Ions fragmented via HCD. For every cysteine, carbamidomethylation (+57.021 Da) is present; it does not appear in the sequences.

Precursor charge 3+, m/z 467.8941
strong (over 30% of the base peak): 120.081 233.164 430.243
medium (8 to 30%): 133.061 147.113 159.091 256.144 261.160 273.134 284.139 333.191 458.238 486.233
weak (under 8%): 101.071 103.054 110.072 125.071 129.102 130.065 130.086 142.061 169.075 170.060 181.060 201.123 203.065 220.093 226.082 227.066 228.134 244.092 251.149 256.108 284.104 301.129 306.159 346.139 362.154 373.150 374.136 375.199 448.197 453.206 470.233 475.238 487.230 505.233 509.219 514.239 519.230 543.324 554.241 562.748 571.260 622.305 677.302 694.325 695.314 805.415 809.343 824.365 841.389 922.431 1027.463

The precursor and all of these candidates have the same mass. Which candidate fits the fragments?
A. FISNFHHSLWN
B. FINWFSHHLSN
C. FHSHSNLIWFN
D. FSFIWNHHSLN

Chosen: B (FINWFSHHLSN). Matches among the b and y ions: 3 for A, 10 for B, 2 for C and 2 for D.

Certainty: confident, 99%
Fragment annotation: 133.061 -> y1, 220.093 -> y2, 470.233 -> y4, 694.325 -> y6, 841.389 -> y7, 1027.463 -> y8, 514.239 -> y8++, 571.260 -> y9++, 261.160 -> b2, 375.199 -> b3, 203.065 -> y2-NH3, 453.206 -> y4-NH3, 677.302 -> y6-NH3, 824.365 -> y7-NH3, 505.233 -> y8-H2O++, 562.748 -> y9-NH3++, 233.164 -> a2, 201.123 -> internal LS, 228.134 -> internal IN, 251.149 -> internal HL, 273.134 -> internal NW-CO, 301.129 -> internal NW, 362.154 -> internal SHH, 448.197 -> internal NWF, 475.238 -> internal SHHL, 110.072 -> imm(H), 120.081 -> imm(F), 159.091 -> imm(W)